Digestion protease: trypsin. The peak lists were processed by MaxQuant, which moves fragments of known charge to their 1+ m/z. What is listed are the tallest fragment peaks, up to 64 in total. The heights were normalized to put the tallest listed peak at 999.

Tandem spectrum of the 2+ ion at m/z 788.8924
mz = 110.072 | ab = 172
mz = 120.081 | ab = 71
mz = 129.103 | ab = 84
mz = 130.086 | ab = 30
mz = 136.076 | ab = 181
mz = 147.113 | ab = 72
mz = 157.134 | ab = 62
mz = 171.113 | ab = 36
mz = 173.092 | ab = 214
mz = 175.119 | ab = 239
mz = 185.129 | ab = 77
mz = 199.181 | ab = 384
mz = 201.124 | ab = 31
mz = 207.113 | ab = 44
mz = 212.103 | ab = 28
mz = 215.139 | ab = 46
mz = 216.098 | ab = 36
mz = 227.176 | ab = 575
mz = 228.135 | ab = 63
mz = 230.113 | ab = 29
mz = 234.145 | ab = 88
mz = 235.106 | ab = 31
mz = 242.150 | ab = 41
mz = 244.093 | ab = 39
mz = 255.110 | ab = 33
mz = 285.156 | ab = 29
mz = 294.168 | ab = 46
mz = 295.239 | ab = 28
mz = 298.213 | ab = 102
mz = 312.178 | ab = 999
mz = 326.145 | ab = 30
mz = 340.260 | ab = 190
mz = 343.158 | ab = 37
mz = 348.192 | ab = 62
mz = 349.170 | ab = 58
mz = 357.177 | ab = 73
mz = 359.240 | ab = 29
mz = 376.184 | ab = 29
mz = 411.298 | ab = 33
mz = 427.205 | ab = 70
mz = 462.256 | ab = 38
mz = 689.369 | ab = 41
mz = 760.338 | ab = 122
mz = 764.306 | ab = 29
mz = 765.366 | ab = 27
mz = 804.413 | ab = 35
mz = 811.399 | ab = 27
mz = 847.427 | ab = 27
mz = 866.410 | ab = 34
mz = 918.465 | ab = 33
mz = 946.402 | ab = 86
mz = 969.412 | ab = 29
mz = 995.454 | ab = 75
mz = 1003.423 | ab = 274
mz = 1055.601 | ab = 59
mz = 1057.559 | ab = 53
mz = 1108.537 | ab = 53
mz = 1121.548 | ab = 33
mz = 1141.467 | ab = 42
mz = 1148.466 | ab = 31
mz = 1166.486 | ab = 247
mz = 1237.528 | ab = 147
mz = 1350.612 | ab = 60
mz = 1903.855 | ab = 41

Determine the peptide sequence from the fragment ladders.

A neutral mass of 1575.770 Da follows from the precursor at m/z 788.8924 with charge 2+.

Take water plus a proton (19.018) as the start and read the y series from the C-terminus:
y1 175.119: +156.101 = R
y2 312.178: +137.059 = H
y3 427.205: +115.027 = D
y? 760.338: +333.133 = a gap, perhaps F + W, or M(+15.99) + W
y? 946.402: +186.064 = a gap, perhaps W, or A + D, or E + G
y? 1003.423: +57.021 = G
y? 1166.486: +163.063 = Y
y? 1237.528: +71.042 = A
y? 1350.612: +113.084 = L/I
Taking the last y ion from MH+ leaves 226.17 = tentatively L/I + L/I

The b series is read from the N-terminus and starts from a proton (1.007):
b2 227.176: +226.169 = tentatively L/I + L/I
b3 340.260: +113.084 = L/I
b4 411.298: +71.038 = A

These steps get as far as [226.169 Da]LAYG[186.064 Da][333.133 Da]DHR, leaving the gaps open. Leu and Ile weigh the same, so both are written L.

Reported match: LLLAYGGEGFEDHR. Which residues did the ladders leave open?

LL accounts for the 226.169 gap (calc. 226.168).
GE accounts for the 186.064 gap (calc. 186.064).
GFE accounts for the 333.133 gap (calc. 333.132).
Whole peptide: calculated 1575.768 Da, measured 1575.770.

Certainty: very strong, 99%
Assignments: immonium H 110.072 | immonium F 120.081 | immonium Y 136.076 | internal LA-CO 157.134 | y(1) 175.119 | internal LA 185.129 | a(2) 199.181 | internal AY-CO 207.113 | b(2) 227.176 | internal AY 235.106 | internal GGE 244.093 | y(2)-H2O 294.168 | internal LLA 298.213 | y(2) 312.178 | b(3) 340.260 | internal LAY 348.192 | b(4) 411.298 | y(3) 427.205 | y(6) 760.338 | y(8) 946.402 | y(9) 1003.423 | y(10) 1166.486 | y(11) 1237.528 | y(12) 1350.612